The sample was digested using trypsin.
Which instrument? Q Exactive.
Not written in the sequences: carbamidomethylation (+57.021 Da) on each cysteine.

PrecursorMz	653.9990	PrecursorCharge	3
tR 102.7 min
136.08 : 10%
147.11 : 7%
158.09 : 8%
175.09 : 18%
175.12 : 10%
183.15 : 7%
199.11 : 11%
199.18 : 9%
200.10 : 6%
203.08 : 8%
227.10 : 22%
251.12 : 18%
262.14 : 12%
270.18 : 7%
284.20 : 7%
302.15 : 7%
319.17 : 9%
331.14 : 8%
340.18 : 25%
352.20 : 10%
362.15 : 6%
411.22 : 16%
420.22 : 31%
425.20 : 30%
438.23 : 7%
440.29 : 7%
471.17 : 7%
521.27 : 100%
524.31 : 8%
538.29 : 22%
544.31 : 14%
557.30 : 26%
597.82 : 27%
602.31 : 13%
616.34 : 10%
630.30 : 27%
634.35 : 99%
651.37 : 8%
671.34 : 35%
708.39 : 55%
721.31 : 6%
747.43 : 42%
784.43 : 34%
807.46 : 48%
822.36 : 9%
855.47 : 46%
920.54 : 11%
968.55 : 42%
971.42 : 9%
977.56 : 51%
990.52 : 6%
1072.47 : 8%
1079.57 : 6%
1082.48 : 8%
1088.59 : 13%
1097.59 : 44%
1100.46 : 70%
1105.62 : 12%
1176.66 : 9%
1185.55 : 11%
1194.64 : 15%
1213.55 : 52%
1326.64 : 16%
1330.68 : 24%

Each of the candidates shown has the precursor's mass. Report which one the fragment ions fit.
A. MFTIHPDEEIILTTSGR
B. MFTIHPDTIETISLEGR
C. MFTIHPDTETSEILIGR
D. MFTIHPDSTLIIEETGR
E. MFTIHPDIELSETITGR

Choose A, MFTIHPDEEIILTTSGR. b and y ions that find a matching peak: 12 for A, 4 for B, 4 for C, 3 for D and 3 for E.

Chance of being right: 99%
Assignments:
y1-NH3: 158.09
y1: 175.12
a2: 251.12
y3-NH3: 302.15
y3: 319.17
internal-TIH: 352.20
b3-H2O: 362.15
y4: 420.22
internal-PDEE: 471.17
y5: 521.27
a5: 602.31
y6-H2O: 616.34
b5: 630.30
y6: 634.35
y7: 747.43
b8: 971.42
a9: 1072.47
b9: 1100.46
a10: 1185.55
b10: 1213.55
b11: 1326.64
y12: 1330.68
Likely interfering peptide: MAQGLVGLIYDK (2+), giving y1 147.11, b2 203.08, y2 262.14, b3 331.14, y3 425.20, y4 538.29, y5 651.37, y6 708.39, y7 807.46, y8 920.54, y9 977.56, y10 1105.62, y11 1176.66